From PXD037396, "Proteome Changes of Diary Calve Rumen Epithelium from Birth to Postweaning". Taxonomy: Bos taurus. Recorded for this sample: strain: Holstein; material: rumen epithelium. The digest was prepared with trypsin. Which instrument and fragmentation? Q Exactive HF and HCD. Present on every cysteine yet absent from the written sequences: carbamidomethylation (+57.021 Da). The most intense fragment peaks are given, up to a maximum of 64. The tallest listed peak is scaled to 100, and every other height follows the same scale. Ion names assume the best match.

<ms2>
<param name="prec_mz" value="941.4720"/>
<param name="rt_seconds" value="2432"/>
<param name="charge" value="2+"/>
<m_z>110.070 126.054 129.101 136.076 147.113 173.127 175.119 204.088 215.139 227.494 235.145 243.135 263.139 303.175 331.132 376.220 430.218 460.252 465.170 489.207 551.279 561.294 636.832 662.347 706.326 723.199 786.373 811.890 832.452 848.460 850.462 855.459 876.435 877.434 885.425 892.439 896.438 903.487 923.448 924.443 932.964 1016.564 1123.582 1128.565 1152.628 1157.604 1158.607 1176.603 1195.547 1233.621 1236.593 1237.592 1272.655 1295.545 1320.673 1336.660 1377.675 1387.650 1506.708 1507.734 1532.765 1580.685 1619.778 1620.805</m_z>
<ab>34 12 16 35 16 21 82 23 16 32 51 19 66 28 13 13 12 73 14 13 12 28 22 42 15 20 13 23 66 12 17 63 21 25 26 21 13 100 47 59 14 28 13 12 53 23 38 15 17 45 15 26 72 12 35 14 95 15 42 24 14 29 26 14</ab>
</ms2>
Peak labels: 175.119 y1; 460.252 y4; 561.294 y5; 662.347 y6; 832.452 y8; 903.487 y9; 1016.564 y10; 1176.603 y11; 1233.621 y12; 1320.673 y13; 1377.675 y14; 1506.708 y15; 1619.778 y16; 263.139 b2; 376.220 b3; 1158.607 y11-H2O; 235.145 a2; 932.964 prec-NH3²⁺; 215.139 int LT; 243.135 int LE; 136.076 Imm-Y
Possible peptides:
1) VYLEGSGCIAGLTTPSTR - 0.99
Molecular formula: C80H132N22O28S
Calculated monoisotopic mass: 1880.9302 Da
Bonds covered: 13 of 17
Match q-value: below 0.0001
Organism: Bos taurus
Precursor neutral mass: 1880.929 Da
Order not fixed by the main ion series: V1-Y2, G11-L12, P15-T17